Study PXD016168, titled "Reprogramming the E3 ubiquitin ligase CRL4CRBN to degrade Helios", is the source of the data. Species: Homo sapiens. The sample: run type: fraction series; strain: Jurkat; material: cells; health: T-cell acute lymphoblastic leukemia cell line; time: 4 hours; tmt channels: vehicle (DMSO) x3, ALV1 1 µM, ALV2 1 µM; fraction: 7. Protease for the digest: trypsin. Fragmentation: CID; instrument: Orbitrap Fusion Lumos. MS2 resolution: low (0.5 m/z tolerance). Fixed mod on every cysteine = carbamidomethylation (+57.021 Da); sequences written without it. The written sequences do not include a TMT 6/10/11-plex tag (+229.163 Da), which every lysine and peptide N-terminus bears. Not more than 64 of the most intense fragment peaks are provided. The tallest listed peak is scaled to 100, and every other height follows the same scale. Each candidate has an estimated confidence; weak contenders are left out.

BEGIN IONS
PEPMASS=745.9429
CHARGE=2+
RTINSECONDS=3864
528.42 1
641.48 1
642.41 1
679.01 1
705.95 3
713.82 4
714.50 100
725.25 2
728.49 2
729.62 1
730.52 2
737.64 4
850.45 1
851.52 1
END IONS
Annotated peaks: no assignments
Matches:
  GQLINVM[+15.9949]NK, 90%
Precursor error: +1.4 ppm; Share of listed intensity explained: 0%; Organism: Homo sapiens; Precursor neutral mass: 1489.871 Da